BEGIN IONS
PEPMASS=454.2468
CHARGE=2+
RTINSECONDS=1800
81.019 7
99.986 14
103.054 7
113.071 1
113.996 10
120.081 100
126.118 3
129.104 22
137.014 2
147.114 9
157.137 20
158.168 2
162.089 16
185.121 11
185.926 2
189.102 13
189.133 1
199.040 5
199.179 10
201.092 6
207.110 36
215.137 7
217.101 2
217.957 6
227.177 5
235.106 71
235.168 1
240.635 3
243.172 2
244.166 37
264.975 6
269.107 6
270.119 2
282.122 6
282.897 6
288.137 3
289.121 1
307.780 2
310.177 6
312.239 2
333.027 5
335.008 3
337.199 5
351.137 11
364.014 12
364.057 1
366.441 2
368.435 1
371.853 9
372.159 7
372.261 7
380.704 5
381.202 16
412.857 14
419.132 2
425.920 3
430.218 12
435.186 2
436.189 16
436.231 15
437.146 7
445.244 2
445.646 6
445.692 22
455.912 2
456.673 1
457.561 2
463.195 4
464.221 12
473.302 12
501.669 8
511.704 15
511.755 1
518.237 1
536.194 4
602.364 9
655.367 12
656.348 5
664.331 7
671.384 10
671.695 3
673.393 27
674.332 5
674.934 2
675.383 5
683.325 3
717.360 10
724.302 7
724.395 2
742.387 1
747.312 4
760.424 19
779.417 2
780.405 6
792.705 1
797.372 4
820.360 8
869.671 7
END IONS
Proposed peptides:
- FSAETKPK - firm
Precursor mass error: -2.2 ppm
Share of listed intensity explained: 45%
Bond coverage: 6 of 7
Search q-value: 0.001
Specificity: one end was not made by the enzyme
Order not fixed by the main ion series: A3-E4
Marked peaks:
ion	m/z
imm. F	120.081
b2	235.106
y2	244.166
a2	207.110
y6	673.393
y1-H2O	129.104
y7	760.424
b7++	381.202
y4	473.302
y6-H2O	655.367
y1	147.114
b6	664.331
y3	372.261
y6-NH3	656.348
y6++	337.199
b3-H2O	288.137
b2-H2O	217.101
b4	435.186
precursor-H2O++	445.244

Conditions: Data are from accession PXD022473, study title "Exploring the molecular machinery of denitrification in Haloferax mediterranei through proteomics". The analysed material came from Haloferax mediterranei ATCC 33500. Experimental condition: strain: R-4 (ATCC 33500); material: membrane fraction (detergent micelles); genotype: wild type; treatment: anaerobic with 50 mM nitrate (denitrifying); time: 6 days anaerobic incubation; medium: 20% salt water with 0.5% yeast extract; extract: Triton X-100 solubilised membrane proteins; method: reversed-phase peptide LC, positive ESI QTOF, Auto MS/MS. Digestion enzyme: trypsin. The spectra were recorded with CID fragmentation.